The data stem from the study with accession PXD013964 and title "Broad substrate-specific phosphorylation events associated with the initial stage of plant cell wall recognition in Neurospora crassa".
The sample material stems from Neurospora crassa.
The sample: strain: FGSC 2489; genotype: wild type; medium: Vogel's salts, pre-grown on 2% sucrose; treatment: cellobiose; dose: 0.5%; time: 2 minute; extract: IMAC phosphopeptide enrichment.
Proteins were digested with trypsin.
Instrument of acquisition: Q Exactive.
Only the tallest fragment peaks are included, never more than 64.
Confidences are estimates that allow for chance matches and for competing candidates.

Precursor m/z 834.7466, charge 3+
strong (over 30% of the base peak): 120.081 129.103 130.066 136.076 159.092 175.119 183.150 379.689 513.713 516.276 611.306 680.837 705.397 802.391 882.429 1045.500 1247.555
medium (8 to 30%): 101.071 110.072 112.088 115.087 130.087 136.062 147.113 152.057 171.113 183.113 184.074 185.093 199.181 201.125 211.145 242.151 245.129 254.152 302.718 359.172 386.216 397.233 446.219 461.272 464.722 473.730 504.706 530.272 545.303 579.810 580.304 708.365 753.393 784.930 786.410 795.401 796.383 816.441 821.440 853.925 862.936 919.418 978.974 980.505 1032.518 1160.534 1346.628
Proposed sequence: GWRQT(+79.97)PILQSTSSFQPFNSLK, probability 0.90
Mods: phosphorylation on T5
Monoisotopic mass: 2501.2104 Da
Cleavages seen: 6 of 20
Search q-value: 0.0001
Source protein: Enhancer of mRNA-decapping protein 3 (NCU00427, Q7RXT2)
Protein's organism: Neurospora crassa
Order not shown by the fragments: G1-I7, Q9-S13, F14-Q15, P16-F17, N18-L20
Identified fragments: 101.071 [Q immonium], 112.088 [R-NH3 immonium], 120.081 [F immonium], 129.103 [y1-H2O], 130.087 [y1-NH3], 147.113 [y1], 159.092 [W immonium], 359.172 [internal-PFN], 461.272 [y4], 611.306 [b5-H3PO4], 705.397 [y6], 708.365 [b6-H3PO4], 786.410 [b14-H3PO4 2+], 816.441 [y7-NH3], 821.440 [b7-H3PO4], 919.418 [b7], 978.974 [y17-H2O 2+], 980.505 [y8], 1032.518 [b8]